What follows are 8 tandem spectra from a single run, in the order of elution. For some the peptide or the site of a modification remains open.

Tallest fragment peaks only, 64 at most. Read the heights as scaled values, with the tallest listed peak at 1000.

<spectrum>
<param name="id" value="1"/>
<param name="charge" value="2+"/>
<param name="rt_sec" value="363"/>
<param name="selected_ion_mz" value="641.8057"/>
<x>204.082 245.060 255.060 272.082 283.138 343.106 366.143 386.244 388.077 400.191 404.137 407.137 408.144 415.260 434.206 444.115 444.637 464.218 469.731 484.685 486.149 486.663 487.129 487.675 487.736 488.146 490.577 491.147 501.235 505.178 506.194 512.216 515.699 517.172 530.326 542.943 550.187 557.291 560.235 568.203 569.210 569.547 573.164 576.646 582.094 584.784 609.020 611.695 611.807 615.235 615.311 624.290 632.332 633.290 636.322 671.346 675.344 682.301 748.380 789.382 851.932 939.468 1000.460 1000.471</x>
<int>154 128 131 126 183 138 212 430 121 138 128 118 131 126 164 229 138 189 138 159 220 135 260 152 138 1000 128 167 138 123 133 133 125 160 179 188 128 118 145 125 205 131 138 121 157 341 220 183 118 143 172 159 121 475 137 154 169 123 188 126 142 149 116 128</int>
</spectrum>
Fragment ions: 386.244 (y4); 615.311 (y7); 789.382 (y9); 1000.471 (y12); 584.784 (y14^2); 283.138 (b3); 633.290 (parent-NH3^2)
Candidate: NPAGPGSSGGDPAAK 90%
Modified residues: none
Formula: C52H83N17O21
Monoisotopic mass: 1281.5949 Da
Protein: PRKC apoptosis WT1 regulator protein (Pawr, Q925B0)
Precursor neutral mass: 1281.597 Da
Order not fixed by the main ion series: P2-A3, G4-G6, G9-D11, P12-K15

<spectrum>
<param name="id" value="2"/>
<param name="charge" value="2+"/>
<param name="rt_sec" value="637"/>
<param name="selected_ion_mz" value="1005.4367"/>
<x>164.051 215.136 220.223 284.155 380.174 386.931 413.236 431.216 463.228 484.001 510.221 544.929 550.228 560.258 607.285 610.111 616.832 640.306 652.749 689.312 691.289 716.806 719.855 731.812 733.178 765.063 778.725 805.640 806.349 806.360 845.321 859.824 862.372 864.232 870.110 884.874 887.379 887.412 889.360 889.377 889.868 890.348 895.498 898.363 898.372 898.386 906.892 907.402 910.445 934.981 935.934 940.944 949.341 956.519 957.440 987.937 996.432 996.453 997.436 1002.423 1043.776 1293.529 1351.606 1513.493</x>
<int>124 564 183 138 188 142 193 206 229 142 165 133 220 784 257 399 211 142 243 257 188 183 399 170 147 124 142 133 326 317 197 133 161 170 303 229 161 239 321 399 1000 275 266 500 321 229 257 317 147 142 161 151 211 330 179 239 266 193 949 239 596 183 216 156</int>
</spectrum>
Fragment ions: 215.136 (y2); 431.216 (y4); 560.258 (y5); 689.312 (y6); 887.412 (y8); 1002.423 (y9); 862.372 (y16^2); 640.306 (b6); 898.372 (b17^2); 284.155 (y3-H2O); 716.806 (b14-H2O^2); 889.360 (b17-H2O^2); 889.868 (b17-NH3^2); 996.432 (parent-H2O^2)
Candidate: AQSPQQHSSGDPTEEESPV 90%
Modified residues: none
Formula: C81H124N24O36
Monoisotopic mass: 2008.8610 Da
Protein: Monocarboxylate transporter 1 (Slc16a1, P53986)
Precursor neutral mass: 2008.859 Da
Order not fixed by the main ion series: A1-S3, P4-Q6, H7-G10, P12-T13, E16-S17, P18-V19

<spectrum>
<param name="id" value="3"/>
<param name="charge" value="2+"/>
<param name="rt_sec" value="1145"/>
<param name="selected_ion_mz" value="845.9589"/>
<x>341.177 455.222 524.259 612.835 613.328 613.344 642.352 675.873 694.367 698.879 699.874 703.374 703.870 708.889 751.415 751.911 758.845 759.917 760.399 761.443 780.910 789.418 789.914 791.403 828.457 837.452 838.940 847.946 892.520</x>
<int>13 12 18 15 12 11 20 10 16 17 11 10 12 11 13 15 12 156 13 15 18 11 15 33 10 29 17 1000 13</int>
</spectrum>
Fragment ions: 892.520 (y7); 675.873 (y12^2); 759.917 (y14^2); 341.177 (b4); 698.879 (b14^2); 751.415 (y14-NH3^2); 837.452 (parent-NH3^2); 751.911 (y14-NH3^2 M+1)
Candidate: ATPASAQTAAKREIYL 90%
Modified residues: none
Formula: C74H123N21O24
Monoisotopic mass: 1689.9050 Da
Protein: Protocadherin 1 (Pcdh1, F7BJK1)
Precursor neutral mass: 1689.903 Da
Order not fixed by the main ion series: A1-T2, P3-A4, S5-A9, A10-I14, Y15-L16

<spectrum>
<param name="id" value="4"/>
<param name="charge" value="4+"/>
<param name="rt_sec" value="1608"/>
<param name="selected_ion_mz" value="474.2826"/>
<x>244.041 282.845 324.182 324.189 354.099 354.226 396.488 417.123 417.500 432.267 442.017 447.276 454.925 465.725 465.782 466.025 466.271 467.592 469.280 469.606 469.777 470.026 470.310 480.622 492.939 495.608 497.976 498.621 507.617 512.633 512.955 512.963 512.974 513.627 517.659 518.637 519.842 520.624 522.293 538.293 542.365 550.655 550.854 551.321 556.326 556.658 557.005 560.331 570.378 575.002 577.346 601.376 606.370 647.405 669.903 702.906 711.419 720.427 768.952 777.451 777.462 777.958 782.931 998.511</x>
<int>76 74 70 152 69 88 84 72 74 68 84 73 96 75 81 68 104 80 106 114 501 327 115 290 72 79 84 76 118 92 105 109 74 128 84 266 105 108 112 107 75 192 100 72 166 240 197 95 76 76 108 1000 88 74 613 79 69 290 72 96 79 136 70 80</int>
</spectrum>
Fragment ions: 470.310 (y8^2); 519.842 (y9^2); 601.376 (y10^2); 669.903 (y11^2); 720.427 (y12^2); 480.622 (y12^3); 777.451 (y13^2); 518.637 (y13^3); 556.326 (y14^3); 417.500 (y14^4); 711.419 (y12-H2O^2); 324.189 (b3-NH3); 538.293 (b5-H2O); 469.777 (parent-H2O^4); 470.026 (parent-NH3^4); 556.658 (y14^3 M+1); 777.958 (y13^2 M+1)
Candidate: QVLNTHYVAPRRILLT 45%; alternatively QVLNTHYVAPRRLLLT 45%
The sequence fits with Ile and with Leu.
Precursor neutral mass: 1893.101 Da

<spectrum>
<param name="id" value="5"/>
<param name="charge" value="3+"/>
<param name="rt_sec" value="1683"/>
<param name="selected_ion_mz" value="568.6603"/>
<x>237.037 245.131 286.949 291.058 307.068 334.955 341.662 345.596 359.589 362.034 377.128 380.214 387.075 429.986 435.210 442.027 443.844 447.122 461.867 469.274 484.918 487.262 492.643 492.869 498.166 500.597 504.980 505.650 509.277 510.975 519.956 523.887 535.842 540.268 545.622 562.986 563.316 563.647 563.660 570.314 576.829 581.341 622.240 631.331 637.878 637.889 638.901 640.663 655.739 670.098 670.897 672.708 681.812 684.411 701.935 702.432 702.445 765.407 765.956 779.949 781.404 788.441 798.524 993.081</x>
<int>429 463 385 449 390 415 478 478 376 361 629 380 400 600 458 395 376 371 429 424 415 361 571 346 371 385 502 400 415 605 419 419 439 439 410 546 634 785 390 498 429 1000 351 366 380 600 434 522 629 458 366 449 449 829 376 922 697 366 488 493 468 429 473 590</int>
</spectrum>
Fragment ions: 702.432 (y6); 581.341 (y10^2); 637.889 (y11^2); 701.935 (y12^2); 765.956 (y13^2); 510.975 (y13^3); 684.411 (y6-H2O); 562.986 (parent-NH3^3); 563.316 (parent-NH3^3 M+1); 563.647 (parent-NH3^3 M+2)
Candidate: [Acetyl]-MQKIKSLMTRQGLK 90%
Modified residues: acetylation on the N-terminus
Formula: C73H134N22O20S2
Monoisotopic mass: 1702.9586 Da
Protein: Syndetin (Vps50, Q8CI71)
Precursor neutral mass: 1702.959 Da
Order not fixed by the main ion series: K5-M8, T9-K14

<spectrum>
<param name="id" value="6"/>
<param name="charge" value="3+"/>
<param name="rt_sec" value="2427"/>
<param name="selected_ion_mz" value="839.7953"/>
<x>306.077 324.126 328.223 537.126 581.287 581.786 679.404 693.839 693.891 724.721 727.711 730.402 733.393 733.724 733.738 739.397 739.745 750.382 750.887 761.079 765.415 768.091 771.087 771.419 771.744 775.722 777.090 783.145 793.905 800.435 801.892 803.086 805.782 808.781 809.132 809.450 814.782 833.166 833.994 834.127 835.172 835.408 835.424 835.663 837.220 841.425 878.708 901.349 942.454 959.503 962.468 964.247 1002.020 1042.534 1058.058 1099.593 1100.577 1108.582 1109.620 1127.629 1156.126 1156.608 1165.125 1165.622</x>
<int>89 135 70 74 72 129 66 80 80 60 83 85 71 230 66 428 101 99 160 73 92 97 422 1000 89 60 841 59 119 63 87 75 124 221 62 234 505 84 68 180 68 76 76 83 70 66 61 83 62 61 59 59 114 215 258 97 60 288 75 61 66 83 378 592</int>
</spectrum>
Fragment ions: 324.126 (b3); 581.287 (b11^2); 693.839 (b13^2); 750.382 (b14^2); 1058.058 (b20^2); 1108.582 (b21^2); 1165.125 (b22^2); 1156.126 (b22-H2O^2); 1156.608 (b22-NH3^2); 750.887 (b14^2 M+1); 1165.622 (b22^2 M+1)
Candidate: [Acetyl]-SHGPSPRLAESPQLSKSSLLTILG 90%
Modified residues: acetylation on the N-terminus
Formula: C110H185N31O36
Monoisotopic mass: 2516.3599 Da
Protein: Coiled-coil domain-containing protein 102A (Ccdc102a, Q3TMW1)
Precursor neutral mass: 2516.364 Da
Order not fixed by the main ion series: S1-G3, P4-S11, P12-Q13, S15-L20, L23-G24

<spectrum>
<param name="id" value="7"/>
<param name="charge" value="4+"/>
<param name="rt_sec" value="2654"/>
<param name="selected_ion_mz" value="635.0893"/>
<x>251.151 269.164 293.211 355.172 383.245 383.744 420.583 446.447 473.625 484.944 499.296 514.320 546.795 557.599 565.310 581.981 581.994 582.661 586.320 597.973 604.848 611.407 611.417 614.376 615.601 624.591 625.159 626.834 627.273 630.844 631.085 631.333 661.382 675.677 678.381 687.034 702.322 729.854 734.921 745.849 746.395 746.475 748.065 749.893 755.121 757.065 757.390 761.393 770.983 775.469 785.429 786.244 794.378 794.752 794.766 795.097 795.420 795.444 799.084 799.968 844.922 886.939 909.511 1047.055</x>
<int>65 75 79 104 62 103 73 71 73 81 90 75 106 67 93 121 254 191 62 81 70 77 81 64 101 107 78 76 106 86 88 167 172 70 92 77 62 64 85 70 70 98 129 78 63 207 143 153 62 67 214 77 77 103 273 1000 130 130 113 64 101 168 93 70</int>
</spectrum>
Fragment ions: 269.164 (y2); 383.245 (y6^2); 604.848 (y10^2); 678.381 (y11^2); 734.921 (y12^2); 581.994 (y14^3); 355.172 (b3); 565.310 (b5); 794.378 (b7); 886.939 (b15^2); 757.065 (b19^3); 794.766 (b20^3); 251.151 (y2-H2O)
Candidate: [Gln->pyro-Glu]-QRSPLNDFQLFRGTELRNLLH 90%
Modified residues: cyclisation to pyroglutamate on the N-terminus
Formula: C113H177N35O32
Monoisotopic mass: 2536.3299 Da
Protein: Hepatocyte growth factor-like protein (Mst1, P26928)
Precursor neutral mass: 2536.328 Da
Order not fixed by the main ion series: Q1-S3, P4-L5, N6-D7, F8-Q9, R12-E15, L16-L19

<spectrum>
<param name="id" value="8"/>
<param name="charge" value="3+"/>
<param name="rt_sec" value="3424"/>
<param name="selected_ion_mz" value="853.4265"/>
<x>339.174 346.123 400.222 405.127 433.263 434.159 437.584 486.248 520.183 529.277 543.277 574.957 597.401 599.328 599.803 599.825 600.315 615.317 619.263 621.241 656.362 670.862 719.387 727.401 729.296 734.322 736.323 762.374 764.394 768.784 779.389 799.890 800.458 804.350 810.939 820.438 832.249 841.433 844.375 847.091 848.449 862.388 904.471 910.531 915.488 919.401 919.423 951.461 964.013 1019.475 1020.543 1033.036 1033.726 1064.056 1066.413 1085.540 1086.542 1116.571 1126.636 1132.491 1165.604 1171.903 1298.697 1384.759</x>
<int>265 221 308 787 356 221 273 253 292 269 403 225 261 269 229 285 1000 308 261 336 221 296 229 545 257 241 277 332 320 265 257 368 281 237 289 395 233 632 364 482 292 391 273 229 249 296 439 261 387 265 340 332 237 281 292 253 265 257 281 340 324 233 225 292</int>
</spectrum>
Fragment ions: 346.123 (y3); 520.183 (y5); 621.241 (y6); 734.322 (y7); 862.388 (y8); 919.401 (y9); 844.375 (b8); 1085.540 (b10); 543.277 (b10^2); 599.825 (b11^2); 656.362 (b12^2); 727.401 (b14^2); 820.438 (b15^2); 904.471 (b17-NH3^2); 400.222 (internal-GQLT); 405.127 (internal-SSDD); 1086.542 (b10 M+1)
Candidate: GVNESDIEKLIIAAWGQLTSSDDP 90%
Modified residues: none
Formula: C111H176N28O41
Monoisotopic mass: 2557.2548 Da
Protein: Tubulointerstitial nephritis antigen-like (Tinag, Q9WUR0)
Precursor neutral mass: 2557.258 Da
Order not fixed by the main ion series: G1-E8, K9-L10, D22-P24

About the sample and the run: The sample originates from Mus musculus. Endogenous peptide extraction from mouse plasma (6 µL equivalent) and organs (400 µg equivalent); timsTOF HT LC-MS with DDA and DIA acquisition; some liver DDA runs compare precursor charge ranges 1-5 and 2-5. Sample details: material: kidney; extract: endogenous peptide extract. The peptides under study were measured in the absence of a protease digestion step. The instrument in this experiment was timsTOF HT.